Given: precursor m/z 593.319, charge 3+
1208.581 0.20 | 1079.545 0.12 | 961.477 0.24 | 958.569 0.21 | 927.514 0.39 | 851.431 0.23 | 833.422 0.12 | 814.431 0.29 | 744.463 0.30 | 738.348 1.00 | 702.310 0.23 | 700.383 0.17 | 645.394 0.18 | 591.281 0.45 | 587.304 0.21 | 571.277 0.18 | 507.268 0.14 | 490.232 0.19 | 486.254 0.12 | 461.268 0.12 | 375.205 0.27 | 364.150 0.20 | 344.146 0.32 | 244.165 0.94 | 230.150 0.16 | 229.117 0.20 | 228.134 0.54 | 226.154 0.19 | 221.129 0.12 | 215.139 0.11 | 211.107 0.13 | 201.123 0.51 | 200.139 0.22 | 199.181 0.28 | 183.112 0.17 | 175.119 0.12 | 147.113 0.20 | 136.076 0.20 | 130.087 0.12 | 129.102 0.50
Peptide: INITKEDLIFTDMPK
Confidence: 0.99
Lower-ranked matches: -
Modifications: none
Theoretical neutral mass: 1776.9332 Da
Explained intensity: 70%
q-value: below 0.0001
Neutral mass: 1776.935 Da
Stretches of unproven order: I1-N2, I3-K5
Fragment matches:
738.348  y(6)+
244.165  y(2)+
228.134  b(2)+
201.123  int. DL-CO
129.102  y(1)-H2O+
591.281  y(5)+
927.514  b(8)+
814.431  b(7)+
375.205  y(3)+
851.431  y(7)+
200.139  a(2)+
1208.581  y(10)+
147.113  y(1)+
364.150  int. FTD
229.117  int. DL
490.232  y(4)+
226.154  y(2)-H2O+
230.150  int. TK
211.107  b(2)-NH3+
486.254  int. KEDL
130.087  y(1)-NH3+
833.422  y(7)-H2O+
1079.545  y(9)+
215.139  int. IT

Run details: The biological source of the sample is Maribacter sp. MAR_2009_72. Conditions of this sample: strain: MAR_2009_72 (DSM 29384); material: cells; medium: HaHa_100V with 0.3 g/L casamino acids; treatment: galactose; dose: 2 g/L; time: harvest at OD600 0.25. The enzyme used for digestion was trypsin. Instrument and fragmentation method: Q Exactive HF, HCD.